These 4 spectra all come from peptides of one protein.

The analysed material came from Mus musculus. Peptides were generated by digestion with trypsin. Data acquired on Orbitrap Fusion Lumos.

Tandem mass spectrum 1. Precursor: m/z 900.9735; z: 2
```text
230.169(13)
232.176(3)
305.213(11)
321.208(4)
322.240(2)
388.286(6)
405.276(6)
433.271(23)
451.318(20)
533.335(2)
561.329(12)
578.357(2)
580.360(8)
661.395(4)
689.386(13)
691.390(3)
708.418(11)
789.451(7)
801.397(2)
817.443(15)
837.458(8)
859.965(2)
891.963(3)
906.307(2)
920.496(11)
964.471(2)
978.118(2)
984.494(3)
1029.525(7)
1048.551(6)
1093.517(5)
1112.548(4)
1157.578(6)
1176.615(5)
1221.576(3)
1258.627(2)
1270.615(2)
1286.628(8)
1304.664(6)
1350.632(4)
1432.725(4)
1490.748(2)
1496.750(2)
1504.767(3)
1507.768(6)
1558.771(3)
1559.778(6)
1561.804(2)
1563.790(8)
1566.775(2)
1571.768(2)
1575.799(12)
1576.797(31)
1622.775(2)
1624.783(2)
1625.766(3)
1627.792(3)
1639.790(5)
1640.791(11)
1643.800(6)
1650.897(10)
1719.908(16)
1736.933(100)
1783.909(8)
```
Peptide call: (tmtpro)-QQQQM(ox)EQEK(tmtpro)
Reliability: 99%
Ion assignments: y1 at 451.318, y2 at 580.360, y3 at 708.418, y4 at 837.458, y5 at 984.494, y6 at 1112.548, b1 at 433.271, b2 at 561.329, b3 at 689.386, b4 at 817.443, b5 at 964.471, b6 at 1093.517, b7 at 1221.576, b8 at 1350.632, y3-NH3 at 691.390, y5-CH4SO at 920.496, y6-CH4SO at 1048.551, y7-CH4SO at 1176.615, y8-CH4SO at 1304.664, b6-CH4SO at 1029.525, b7-CH4SO at 1157.578, b8-CH4SO at 1286.628, a1 at 405.276, a2 at 533.335, a3 at 661.395, a4 at 789.451, parent-H2O²⁺ at 891.963, tag ion at 305.213

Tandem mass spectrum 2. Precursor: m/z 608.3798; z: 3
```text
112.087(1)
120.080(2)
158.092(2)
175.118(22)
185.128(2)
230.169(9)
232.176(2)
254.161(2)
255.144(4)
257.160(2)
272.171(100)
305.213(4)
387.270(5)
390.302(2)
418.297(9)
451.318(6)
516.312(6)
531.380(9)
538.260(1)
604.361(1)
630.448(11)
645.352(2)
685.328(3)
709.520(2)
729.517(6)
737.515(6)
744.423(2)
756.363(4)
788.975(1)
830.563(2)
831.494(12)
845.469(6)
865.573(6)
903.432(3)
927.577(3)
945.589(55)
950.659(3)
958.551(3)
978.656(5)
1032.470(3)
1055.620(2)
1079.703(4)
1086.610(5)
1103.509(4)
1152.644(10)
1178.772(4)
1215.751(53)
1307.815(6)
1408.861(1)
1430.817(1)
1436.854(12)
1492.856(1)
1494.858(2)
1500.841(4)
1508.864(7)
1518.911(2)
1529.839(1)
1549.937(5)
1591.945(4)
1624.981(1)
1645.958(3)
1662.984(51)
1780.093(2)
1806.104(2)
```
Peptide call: (tmtpro)-K(tmtpro)QITVEELVR
Reliability: 99%
Ion assignments: y1 at 175.118, y3 at 387.270, y4 at 516.312, y5 at 645.352, y6 at 744.423, y7 at 845.469, y8 at 958.551, y9 at 1086.610, b1 at 737.515, b2 at 865.573, b3 at 978.656, b4 at 1079.703, b5 at 1178.772, b6 at 1307.815, b7 at 1436.854, b8 at 1549.937, y1-NH3 at 158.092, y2-NH3 at 257.160, a1 at 709.520, a3 at 950.659, a7 at 1408.861, imm. R-NH3 at 112.087, tag ion at 305.213

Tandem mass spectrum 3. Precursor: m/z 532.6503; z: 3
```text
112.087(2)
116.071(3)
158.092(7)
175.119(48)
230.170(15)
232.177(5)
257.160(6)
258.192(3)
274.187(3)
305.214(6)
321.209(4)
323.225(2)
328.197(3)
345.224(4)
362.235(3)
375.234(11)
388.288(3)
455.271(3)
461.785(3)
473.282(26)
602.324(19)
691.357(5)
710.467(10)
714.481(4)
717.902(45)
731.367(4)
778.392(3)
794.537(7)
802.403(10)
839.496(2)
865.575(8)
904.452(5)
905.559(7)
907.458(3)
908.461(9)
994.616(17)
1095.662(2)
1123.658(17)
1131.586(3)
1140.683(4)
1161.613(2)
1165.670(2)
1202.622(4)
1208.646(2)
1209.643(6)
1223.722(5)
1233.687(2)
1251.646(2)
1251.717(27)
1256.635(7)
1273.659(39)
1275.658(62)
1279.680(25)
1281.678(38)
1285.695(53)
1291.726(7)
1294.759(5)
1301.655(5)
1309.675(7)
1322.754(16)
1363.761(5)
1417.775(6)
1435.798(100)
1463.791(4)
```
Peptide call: (tmtpro)-GK(tmtpro)AEEQAVR
Reliability: 99%
Ion assignments: y1 at 175.119, y2 at 274.187, y3 at 345.224, y4 at 473.282, y5 at 602.324, y6 at 731.367, y7 at 802.403, b1 at 362.235, b2 at 794.537, b3 at 865.575, b4 at 994.616, b5 at 1123.658, b6 at 1251.717, b7 at 1322.754, y1-NH3 at 158.092, y2-NH3 at 257.160, y3-NH3 at 328.197, y4-H2O at 455.271, a5 at 1095.662, a6 at 1223.722, a7 at 1294.759, imm. R-NH3 at 112.087, tag ion at 305.214

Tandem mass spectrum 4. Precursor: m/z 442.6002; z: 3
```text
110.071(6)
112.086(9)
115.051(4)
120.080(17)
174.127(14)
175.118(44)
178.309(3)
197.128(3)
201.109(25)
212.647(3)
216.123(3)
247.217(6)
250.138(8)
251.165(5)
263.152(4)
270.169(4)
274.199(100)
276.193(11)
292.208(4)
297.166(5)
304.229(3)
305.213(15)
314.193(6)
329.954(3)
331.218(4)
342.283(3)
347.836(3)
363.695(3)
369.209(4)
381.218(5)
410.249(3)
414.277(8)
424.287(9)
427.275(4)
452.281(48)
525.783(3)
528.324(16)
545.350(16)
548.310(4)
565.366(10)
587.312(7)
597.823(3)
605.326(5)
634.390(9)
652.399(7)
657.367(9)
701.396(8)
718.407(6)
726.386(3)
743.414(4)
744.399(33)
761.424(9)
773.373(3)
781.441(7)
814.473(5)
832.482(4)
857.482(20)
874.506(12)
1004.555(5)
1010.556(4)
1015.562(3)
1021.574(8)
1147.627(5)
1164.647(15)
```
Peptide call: (tmtpro)-FISETLRR
Reliability: 99%
Ion assignments: y1 at 175.118, y2 at 331.218, y4 at 545.350, y6 at 761.424, y6²⁺ at 381.218, y7 at 874.506, b1 at 452.281, b2 at 565.366, b3 at 652.399, b4 at 781.441, y2-NH3 at 314.193, y3-NH3 at 427.275, y4-NH3 at 528.324, y5-NH3 at 657.367, y6-H2O at 743.414, y6-NH3 at 744.399, y7-NH3 at 857.482, b3-H2O at 634.390, a1 at 424.287, imm. R-NH3 at 112.086, imm. F at 120.080, tag ion at 305.213

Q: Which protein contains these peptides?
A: Plectin (Plec, Q9QXS1).